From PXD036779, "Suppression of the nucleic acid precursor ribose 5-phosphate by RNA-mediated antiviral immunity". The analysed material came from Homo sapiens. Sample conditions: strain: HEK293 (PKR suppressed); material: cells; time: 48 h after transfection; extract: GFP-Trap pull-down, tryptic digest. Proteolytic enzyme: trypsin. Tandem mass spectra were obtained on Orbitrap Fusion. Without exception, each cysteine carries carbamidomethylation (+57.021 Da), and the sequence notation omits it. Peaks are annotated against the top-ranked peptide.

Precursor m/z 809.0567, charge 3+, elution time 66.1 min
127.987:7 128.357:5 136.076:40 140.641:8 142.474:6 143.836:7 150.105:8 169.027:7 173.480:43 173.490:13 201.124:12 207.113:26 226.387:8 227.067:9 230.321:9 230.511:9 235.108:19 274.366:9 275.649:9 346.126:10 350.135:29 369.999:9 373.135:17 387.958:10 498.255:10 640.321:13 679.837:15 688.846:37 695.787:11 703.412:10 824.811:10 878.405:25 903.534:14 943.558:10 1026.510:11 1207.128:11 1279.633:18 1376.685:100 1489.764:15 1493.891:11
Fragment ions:
| m/z | ion |
|---|---|
| 136.076 | immonium Y |
| 201.124 | SL internal |
| 207.113 | a2 |
| 235.108 | b2 |
| 346.126 | TED internal |
| 350.135 | b3 |
| 373.135 | EDQ internal |
| 640.321 | y11(2+) |
| 679.837 | y12-H2O(2+) |
| 688.846 | y12(2+) |
| 703.412 | y6 |
| 903.534 | y8 |
| 1279.633 | y11 |
| 1376.685 | y12 |
| 1489.764 | y13 |
Likeliest peptide: YADLTEDQLPSCESLKDTIAR [fairly high]
Modifications: only the fixed ones | Mass error: +0.2 ppm | Explained intensity: 58% | Backbone bonds with an ion: 7 of 20 | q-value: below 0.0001 | From protein: Phosphoglycerate mutase 1 (PGAM1, P18669) | Position in protein: 142-162 | Stretches of unproven order: Y1-A2, L4-Q8, S11-E13, S14-L15, K16-R21